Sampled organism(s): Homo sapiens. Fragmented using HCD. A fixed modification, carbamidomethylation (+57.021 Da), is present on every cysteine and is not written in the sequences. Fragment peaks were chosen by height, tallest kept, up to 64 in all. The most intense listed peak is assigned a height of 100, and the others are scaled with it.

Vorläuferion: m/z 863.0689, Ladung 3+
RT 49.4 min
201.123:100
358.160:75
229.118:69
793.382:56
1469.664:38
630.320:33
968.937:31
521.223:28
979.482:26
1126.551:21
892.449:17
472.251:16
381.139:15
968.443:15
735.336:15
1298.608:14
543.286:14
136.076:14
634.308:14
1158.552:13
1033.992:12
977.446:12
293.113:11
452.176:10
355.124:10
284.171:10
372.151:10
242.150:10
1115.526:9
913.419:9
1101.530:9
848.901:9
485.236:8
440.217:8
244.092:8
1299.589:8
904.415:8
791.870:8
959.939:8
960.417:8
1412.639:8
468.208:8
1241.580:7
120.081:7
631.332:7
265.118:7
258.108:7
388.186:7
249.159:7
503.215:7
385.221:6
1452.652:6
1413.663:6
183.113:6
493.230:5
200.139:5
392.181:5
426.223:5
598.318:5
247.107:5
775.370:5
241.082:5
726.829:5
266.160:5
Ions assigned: {"a(2)": 201.123, "b(3)": 358.160, "b(2)": 229.118, "y(7)": 793.382, "y(14)": 1469.664, "y(6)": 630.320, "y(18)-NH3(2+)": 968.937, "b(4)": 521.223, "y(9)": 979.482, "y(10)": 1126.551, "y(8)": 892.449, "y(4)": 472.251, "y(18)-H2O(2+)": 968.443, "y(14)(2+)": 735.336, "y(12)": 1298.608, "y(5)": 543.286, "Imm-Y": 136.076, "b(5)": 634.308, "y(19)(2+)": 1033.992, "y(18)(2+)": 977.446, "internal-EY": 293.113, "y(2)": 284.171, "internal-QEN": 372.151, "internal-LQ": 242.150, "y(20)(2+)": 1115.526, "y(17)(2+)": 913.419, "y(16)(2+)": 848.901, "internal-LQEN": 485.236, "internal-EN": 244.092, "y(17)-H2O(2+)": 904.415, "y(15)(2+)": 791.870, "y(13)": 1412.639, "y(11)": 1241.580, "Imm-F": 120.081, "internal-EY-CO": 265.118, "internal-QE": 258.108, "y(7)-H2O(2+)": 388.186, "b(4)-H2O": 503.215, "y(3)": 385.221, "a(4)": 493.230, "y(7)-H2O": 775.370, "y(14)-NH3(2+)": 726.829, "y(2)-H2O": 266.160}
Call: DLEYLQENIGNGDFSVYSASTHK
Reliability: 0.99
PTMs: none
Chemical formula: C113H167N29O41
Calculated monoisotopic mass: 2586.1874 Da
Matched intensity: 83%
Bond coverage: 20 of 22
Protein's organism: Homo sapiens